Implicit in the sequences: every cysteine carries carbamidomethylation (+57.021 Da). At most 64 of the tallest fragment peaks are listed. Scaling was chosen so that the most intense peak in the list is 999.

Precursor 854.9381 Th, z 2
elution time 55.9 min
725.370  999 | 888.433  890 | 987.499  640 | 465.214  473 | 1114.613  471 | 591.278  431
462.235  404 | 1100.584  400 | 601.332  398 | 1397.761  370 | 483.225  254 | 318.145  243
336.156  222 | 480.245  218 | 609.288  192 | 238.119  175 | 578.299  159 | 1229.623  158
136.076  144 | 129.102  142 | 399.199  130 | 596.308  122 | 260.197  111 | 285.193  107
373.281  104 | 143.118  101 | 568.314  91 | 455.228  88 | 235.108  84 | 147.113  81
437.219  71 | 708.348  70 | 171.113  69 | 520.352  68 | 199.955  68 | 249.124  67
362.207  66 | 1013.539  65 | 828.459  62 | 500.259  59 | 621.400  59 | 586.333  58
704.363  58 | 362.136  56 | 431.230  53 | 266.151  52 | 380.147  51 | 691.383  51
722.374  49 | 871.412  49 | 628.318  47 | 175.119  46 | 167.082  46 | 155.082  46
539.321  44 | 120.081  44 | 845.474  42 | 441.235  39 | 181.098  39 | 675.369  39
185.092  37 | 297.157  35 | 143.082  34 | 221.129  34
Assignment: (-17.03)-QLGPTELVYPGASHTR
Confidence in the match: very strong, 99%
Other candidates: none close
Molecular formula: C76H117N21O24
Theoretical neutral mass: 1707.8580 Da
Explained intensity: 53%
Cleavages seen: 8 of 15
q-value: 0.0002
Precursor neutral mass: 1707.862 Da
Order not shown by the fragments: Q1-T5, G11-A12, S13-T15
Peak assignments: {"136.08": "Imm-Y", "143.12": "internal LG-28", "155.08": "internal GP", "171.11": "internal LG", "175.12": "y1", "318.15": "internal YPG", "441.24": "internal PTEL", "462.24": "b5-18", "480.25": "b5", "500.26": "y4", "591.28": "b6-18", "609.29": "b6", "628.32": "y6", "704.36": "b7-18", "708.35": "y7-17", "722.37": "b7", "725.37": "y7", "871.41": "y8-17", "888.43": "y8", "987.50": "y9", "1100.58": "y10", "1229.62": "y11"}

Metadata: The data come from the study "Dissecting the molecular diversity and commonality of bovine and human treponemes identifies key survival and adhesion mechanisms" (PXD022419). The sample: organism: Treponema phagedenis; material: cell pellet. Cleaved with trypsin. The instrument in this experiment was Q Exactive.